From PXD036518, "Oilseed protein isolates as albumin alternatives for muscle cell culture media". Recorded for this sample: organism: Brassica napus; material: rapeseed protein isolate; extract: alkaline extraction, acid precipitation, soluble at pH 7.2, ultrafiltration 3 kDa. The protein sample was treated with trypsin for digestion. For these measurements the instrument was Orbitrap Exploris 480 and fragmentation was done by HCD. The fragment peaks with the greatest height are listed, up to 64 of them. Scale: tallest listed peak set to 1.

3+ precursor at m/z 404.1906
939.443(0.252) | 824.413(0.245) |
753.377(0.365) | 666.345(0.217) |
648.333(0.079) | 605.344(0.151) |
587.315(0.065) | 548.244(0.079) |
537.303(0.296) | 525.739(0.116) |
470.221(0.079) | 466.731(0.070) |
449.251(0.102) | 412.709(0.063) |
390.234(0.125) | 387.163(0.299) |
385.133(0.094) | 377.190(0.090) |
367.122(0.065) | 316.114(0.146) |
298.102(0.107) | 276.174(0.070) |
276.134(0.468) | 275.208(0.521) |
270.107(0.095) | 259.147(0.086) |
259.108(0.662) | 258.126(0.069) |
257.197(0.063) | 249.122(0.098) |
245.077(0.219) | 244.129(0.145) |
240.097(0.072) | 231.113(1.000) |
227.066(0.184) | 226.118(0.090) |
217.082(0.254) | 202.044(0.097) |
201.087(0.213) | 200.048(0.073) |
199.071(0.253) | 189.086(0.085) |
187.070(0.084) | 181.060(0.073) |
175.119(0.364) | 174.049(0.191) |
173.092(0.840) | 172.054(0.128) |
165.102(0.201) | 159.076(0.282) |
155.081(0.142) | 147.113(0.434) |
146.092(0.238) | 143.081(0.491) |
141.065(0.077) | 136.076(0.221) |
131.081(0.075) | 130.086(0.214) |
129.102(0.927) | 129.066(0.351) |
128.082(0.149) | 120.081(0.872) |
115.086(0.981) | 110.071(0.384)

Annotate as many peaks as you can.
- a2+, 115.086
- immonium F, 120.081
- y1-H2O+, 129.102
- y1-NH3+, 130.086
- b2+, 143.081
- y1+, 147.113
- a3+, 244.129
- y2-H2O+, 257.197
- y2+, 275.208
- internal AED-H2O, 298.102
- internal AED, 316.114
- y6++, 377.190
- y3+, 390.234
- y7++, 412.709
- y8++, 470.221
- y9-H2O++, 525.739
- y4+, 537.303
- y5-H2O+, 648.333
- y5+, 666.345
- y6+, 753.377
- y7+, 824.413
- y8+, 939.443

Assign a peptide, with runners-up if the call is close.
AAEDASEFDKK
Match probability: 99%
Alternatives: nothing close

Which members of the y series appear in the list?
y1, y2, y3, y4, y5, y6, y7 and y8.

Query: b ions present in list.
b2.

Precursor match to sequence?
Since the calculated m/z is 404.1911, the error works out to -1.1 ppm.